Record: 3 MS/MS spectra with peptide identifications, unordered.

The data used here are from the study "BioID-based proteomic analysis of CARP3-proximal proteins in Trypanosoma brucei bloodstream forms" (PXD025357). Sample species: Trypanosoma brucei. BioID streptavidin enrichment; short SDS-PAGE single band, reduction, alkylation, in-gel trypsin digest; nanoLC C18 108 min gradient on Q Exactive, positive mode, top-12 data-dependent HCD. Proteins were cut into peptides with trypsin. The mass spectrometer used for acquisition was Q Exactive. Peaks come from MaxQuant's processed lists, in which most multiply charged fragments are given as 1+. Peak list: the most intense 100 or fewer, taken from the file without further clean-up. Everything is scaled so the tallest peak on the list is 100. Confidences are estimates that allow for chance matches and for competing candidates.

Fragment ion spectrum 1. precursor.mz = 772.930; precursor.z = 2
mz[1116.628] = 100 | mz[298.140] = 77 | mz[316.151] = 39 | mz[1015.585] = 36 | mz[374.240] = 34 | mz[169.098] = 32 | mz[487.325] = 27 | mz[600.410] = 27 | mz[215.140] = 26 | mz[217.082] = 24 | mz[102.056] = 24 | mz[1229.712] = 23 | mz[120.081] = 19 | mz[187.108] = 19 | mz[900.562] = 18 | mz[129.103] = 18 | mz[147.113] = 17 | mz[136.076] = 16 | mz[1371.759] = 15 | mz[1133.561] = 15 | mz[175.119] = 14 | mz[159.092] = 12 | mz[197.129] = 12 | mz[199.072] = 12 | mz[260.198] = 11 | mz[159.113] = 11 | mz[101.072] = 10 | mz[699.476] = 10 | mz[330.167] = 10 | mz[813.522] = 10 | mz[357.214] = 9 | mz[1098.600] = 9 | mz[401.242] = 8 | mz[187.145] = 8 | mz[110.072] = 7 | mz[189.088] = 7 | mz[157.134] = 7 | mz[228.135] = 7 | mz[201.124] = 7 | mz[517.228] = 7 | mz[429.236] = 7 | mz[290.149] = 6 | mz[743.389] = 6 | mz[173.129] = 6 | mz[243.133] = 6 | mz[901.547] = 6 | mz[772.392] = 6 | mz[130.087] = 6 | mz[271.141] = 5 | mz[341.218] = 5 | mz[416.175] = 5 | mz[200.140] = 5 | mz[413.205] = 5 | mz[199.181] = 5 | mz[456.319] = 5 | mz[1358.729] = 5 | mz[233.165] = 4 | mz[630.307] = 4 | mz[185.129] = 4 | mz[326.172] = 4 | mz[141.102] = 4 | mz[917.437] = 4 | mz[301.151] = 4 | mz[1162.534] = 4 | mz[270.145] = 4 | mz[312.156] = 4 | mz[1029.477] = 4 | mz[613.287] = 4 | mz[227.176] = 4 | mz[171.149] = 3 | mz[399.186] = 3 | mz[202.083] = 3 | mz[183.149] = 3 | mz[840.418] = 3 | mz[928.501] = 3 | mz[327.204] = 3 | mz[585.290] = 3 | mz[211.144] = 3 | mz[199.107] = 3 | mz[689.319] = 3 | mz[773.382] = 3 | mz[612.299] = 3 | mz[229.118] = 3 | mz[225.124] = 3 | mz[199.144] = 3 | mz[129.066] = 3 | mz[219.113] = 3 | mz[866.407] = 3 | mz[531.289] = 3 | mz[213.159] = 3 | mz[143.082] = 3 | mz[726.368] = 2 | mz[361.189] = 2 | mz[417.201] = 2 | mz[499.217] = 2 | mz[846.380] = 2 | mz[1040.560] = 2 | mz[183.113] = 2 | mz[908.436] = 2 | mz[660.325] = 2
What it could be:
1) VSEITDSNVLLNLK (near certain)
Intensity explained: 71% | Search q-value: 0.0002 | From protein: Uncharacterized protein (Tb08.4A8.650, Q57UV8) | Residues: 440-453
Peak identities: 102.056 is immonium E, 129.103 is y1-H2O, 130.087 is y1-NH3, 147.113 is y1, 159.113 is a2, 169.098 is b2-H2O, 187.108 is b2, 187.145 is internal IT-CO, 189.088 is internal SE-CO, 197.129 is internal IT-H2O, 199.072 is internal SE-H2O, 199.181 is internal LL-CO, 200.140 is internal LN-CO, 202.083 is internal SN, 213.159 is internal VL, 215.140 is internal IT, 217.082 is internal SE, 225.124 is internal EI-H2O, 227.176 is internal LL, 228.135 is internal LN, 243.133 is internal EI, 260.198 is y2, 298.140 is b3-H2O, 301.151 is internal SNV, 312.156 is internal SEI-H2O, 316.151 is b3, 327.204 is internal NVL, 330.167 is internal SEI, 341.218 is internal LLN, 357.214 is y3-NH3, 374.240 is y3, 401.242 is a4, 416.175 is internal DSNV, 417.201 is internal ITDS, 429.236 is b4, 487.325 is y4, 600.410 is y5, 699.476 is y6, 813.522 is y7, 846.380 is b8, 900.562 is y8, 1015.585 is y9, 1116.628 is y10, 1229.712 is y11

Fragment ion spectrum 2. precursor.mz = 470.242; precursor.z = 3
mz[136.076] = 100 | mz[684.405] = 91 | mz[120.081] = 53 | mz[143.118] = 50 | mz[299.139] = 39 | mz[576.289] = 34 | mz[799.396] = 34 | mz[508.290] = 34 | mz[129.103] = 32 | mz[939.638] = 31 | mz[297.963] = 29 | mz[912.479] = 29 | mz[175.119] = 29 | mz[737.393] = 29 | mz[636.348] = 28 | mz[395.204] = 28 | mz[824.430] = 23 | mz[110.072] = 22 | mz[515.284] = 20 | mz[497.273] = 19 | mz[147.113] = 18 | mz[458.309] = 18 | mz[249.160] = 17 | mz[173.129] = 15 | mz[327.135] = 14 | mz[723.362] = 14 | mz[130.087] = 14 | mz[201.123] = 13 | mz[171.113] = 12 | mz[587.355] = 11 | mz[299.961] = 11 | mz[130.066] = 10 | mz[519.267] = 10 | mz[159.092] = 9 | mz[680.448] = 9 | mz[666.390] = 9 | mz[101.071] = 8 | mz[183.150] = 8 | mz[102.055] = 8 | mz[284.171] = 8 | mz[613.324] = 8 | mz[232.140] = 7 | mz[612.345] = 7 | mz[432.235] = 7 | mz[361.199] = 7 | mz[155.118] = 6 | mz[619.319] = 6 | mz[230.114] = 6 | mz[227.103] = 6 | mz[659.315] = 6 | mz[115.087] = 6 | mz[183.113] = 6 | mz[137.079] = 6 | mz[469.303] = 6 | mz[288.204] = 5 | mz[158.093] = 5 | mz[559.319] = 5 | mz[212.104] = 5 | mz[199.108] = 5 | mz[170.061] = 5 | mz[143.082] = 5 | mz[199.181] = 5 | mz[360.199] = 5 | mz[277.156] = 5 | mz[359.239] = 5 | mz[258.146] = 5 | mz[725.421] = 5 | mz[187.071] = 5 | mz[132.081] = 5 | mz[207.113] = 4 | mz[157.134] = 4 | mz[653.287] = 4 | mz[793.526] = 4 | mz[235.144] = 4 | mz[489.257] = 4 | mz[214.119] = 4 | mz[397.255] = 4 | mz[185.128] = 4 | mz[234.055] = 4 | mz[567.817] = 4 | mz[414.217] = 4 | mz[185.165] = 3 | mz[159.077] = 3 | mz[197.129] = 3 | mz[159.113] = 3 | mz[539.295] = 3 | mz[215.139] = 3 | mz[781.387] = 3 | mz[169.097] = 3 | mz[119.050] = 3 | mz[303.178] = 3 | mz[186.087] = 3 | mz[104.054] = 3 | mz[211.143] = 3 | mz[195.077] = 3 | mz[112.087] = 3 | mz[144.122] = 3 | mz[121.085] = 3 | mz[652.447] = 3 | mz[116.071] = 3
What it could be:
1) GLYYLGETDLHK (near certain)
Intensity explained: 28% | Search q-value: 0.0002 | From protein: Cleavage and polyadenylation specificity factor subunit 2 (Tb11.03.0910, Q387M8) | Residues: 744-755
Peak identities: 102.055 is immonium E, 110.072 is immonium H, 129.103 is y1-H2O, 130.087 is y1-NH3, 136.076 is immonium Y, 137.079 is immonium Y 13C, 143.118 is a2, 144.122 is a2 13C, 147.113 is y1, 171.113 is b2, 284.171 is y2, 397.255 is y3, 613.324 is y5, 781.387 is y7-H2O, 799.396 is y7, 912.479 is y8

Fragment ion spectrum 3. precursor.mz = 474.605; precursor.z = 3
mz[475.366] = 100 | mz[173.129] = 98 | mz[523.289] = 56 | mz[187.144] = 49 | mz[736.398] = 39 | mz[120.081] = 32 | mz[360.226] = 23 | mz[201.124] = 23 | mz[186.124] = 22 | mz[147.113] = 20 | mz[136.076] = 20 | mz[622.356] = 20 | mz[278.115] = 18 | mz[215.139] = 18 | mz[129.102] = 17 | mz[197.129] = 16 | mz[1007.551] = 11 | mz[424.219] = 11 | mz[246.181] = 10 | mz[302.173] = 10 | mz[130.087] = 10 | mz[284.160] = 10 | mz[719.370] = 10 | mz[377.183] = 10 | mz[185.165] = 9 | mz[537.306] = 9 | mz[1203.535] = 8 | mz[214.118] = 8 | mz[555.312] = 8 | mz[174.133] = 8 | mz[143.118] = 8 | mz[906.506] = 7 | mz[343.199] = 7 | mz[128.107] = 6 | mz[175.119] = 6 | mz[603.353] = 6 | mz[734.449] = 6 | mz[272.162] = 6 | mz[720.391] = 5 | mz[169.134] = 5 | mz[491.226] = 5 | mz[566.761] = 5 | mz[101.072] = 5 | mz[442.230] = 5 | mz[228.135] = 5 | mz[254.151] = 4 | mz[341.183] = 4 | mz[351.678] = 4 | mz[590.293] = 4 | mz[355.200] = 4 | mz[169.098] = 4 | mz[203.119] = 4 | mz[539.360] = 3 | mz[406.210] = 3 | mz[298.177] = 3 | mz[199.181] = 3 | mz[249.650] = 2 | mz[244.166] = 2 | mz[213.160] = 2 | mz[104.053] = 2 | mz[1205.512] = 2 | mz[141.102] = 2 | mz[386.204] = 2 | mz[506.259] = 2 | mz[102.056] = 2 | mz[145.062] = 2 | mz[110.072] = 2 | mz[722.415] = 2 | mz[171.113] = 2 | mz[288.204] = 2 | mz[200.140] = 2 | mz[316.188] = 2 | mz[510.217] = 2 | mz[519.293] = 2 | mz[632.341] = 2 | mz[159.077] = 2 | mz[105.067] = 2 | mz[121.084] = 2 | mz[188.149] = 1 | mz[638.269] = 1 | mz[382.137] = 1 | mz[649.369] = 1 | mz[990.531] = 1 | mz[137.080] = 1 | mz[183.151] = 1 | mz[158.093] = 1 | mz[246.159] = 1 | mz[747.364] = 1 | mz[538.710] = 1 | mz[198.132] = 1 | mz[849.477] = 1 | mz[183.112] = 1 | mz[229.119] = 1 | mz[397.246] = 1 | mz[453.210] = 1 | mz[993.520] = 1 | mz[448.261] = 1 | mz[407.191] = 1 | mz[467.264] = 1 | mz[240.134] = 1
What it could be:
1) SITLTGINVYNVK (near certain)
Intensity explained: 67% | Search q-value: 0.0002 | From protein: ATP-dependent 6-phosphofructokinase (pfk, O15648) | Residues: 118-130
Peak identities: 129.102 is y1-H2O, 130.087 is y1-NH3, 136.076 is immonium Y, 137.080 is immonium Y 13C, 143.118 is internal GI-CO, 147.113 is y1, 159.077 is internal TG, 171.113 is internal GI, 173.129 is a2, 174.133 is a2 13C, 183.112 is b2-H2O, 186.124 is internal NV-CO, 187.144 is internal IT-CO, 188.149 is internal IT-CO 13C, 197.129 is internal IT-H2O, 198.132 is internal IT-H2O 13C, 200.140 is internal IN-CO, 201.124 is b2, 214.118 is internal NV, 215.139 is internal IT, 228.135 is internal IN, 246.181 is y2, 254.151 is internal LTG-H2O, 272.162 is internal LTG, 278.115 is internal YN, 284.160 is b3-H2O, 298.177 is internal TLT-H2O, 302.173 is b3, 316.188 is internal TLT, 343.199 is y3-NH3, 360.226 is y3, 377.183 is internal NVY, 386.204 is internal TGIN, 397.246 is b4-H2O, 491.226 is internal NVYN, 506.259 is y4-NH3, 523.289 is y4, 555.312 is b6-H2O, 622.356 is y5, 719.370 is y6-NH3, 736.398 is y6, 849.477 is y7, 906.506 is y8, 990.531 is y9-NH3, 1007.551 is y9